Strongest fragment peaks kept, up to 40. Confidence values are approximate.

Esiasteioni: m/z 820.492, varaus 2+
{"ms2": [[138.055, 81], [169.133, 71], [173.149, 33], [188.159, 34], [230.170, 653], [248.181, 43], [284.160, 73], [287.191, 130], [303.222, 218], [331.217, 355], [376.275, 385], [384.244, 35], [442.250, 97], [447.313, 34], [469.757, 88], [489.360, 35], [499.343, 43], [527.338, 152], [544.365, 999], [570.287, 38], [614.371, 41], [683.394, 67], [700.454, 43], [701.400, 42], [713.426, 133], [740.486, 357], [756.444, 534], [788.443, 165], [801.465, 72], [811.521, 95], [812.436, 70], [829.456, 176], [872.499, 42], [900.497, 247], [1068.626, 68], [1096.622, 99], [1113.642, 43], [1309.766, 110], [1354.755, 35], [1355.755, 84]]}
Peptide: (+229.16)-TPVSSQAPVPAK(+229.16)
Confidence: 0.99
Molecular formula: C68[13C]8H128N16[15N]2O21; Share of listed intensity explained: 73%; Bonds covered: 9 of 11; Organism: Homo sapiens; Neutral mass: 1638.969 Da
Explained peaks: 230.17 is intact tag, 284.16 is int. PVS, 303.22 is a1, 331.22 is b1, 376.28 is y1, 447.31 is y2, 499.34 is a3, 527.34 is b3, 544.37 is y3, 570.29 is int. PVSSQA, 614.37 is b4, 683.39 is b5-H2O, 701.40 is b5, 740.49 is y5, 801.47 is a6, 811.52 is y6, 812.44 is b6-NH3, 829.46 is b6, 872.50 is a7, 900.50 is b7, 1068.63 is a9, 1096.62 is b9, 1113.64 is y9, 1309.77 is y11

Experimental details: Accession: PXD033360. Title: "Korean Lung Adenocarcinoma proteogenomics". The material is from Homo sapiens. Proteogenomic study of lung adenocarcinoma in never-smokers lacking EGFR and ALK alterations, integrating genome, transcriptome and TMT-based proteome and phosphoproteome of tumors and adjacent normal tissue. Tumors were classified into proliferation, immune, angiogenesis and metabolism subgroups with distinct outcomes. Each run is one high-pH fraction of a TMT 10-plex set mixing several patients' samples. Experimental condition: material: lung tissue; clinical group: never-smoker lung adenocarcinoma without EGFR or ALK alteration; extract: tryptic peptides, high-pH reversed-phase fraction, global proteome; fraction: 3. Peptides were produced with trypsin as the protease. Recorded with HCD fragmentation (instrument: Q Exactive).